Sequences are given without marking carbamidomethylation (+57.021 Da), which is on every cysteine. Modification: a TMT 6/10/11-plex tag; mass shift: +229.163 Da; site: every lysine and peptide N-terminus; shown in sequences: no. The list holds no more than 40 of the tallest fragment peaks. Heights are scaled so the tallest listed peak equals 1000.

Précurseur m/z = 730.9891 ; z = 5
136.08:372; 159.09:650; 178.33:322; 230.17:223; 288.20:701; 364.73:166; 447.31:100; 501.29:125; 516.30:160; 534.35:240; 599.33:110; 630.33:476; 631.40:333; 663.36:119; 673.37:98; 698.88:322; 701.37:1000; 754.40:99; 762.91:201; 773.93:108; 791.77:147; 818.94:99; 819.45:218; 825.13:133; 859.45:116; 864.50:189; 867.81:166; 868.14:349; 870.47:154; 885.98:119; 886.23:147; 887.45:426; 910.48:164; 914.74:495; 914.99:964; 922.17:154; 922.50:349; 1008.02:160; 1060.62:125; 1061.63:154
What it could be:
1. AEAEAWYQTKFETLQAQAGKHGDDLR: 99%
Mods: only the fixed ones | Precursor error: -0.2 ppm | Matched intensity: 62% | Bonds covered: 13 of 25 | Precursor neutral mass: 3649.909 Da | Order taken from the database: A1-A3, T9-K10, F11-T13, A18-D24, L25-R26
Peak labels: y2 (288.20), y9 2+ (599.33), y10 2+ (663.36), y11 2+ (698.88), y12 2+ (762.91), y13 2+ (819.45), y16 2+ (1008.02), y18 3+ (825.13), y19 3+ (867.81), y20 3+ (922.17), b3 (501.29), b4 (630.33), b5 (701.37), b6 (887.45), b10 2+ (818.94), y12-NH3 2+ (754.40), a5 (673.37), a6 (859.45), immonium Y (136.08), immonium W (159.09), tag ion (230.17), y19 3+ M+1 (868.14), y20 3+ M+1 (922.50)

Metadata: The sample was taken from Homo sapiens. The sample: material: cultured cells. The peptides come from proteins digested with trypsin. Acquired on Orbitrap Fusion Lumos with HCD.